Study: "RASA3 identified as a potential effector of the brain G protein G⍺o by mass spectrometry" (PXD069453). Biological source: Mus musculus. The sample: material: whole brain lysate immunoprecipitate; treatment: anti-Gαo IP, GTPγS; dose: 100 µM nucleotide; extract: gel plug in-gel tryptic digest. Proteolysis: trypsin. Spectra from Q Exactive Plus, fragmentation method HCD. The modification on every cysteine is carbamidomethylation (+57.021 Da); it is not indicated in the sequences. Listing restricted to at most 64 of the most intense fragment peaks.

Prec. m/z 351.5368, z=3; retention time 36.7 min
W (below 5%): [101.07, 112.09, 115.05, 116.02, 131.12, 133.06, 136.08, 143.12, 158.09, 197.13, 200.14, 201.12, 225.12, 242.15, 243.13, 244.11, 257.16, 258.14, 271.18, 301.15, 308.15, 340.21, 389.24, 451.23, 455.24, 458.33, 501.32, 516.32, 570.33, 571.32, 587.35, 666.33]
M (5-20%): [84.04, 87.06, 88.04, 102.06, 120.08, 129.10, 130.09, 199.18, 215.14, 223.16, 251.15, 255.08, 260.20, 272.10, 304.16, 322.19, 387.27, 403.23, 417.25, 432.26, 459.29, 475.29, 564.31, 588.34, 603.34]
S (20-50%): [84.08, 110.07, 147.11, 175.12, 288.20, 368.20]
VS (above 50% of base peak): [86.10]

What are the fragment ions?
86.10 immonium L/I | 87.06 immonium N | 112.09 immonium R-NH3 | 158.09 y1-NH3 | 175.12 y1 | 271.18 y2-NH3 | 288.20 y2 | 301.15 int. SNV | 340.21 a4 | 368.20 b4 | 387.27 y3 | 501.32 y4 | 571.32 y5-NH3 | 588.34 y5 | 666.33 b7

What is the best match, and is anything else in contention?
RPGGPSNVLR [secure]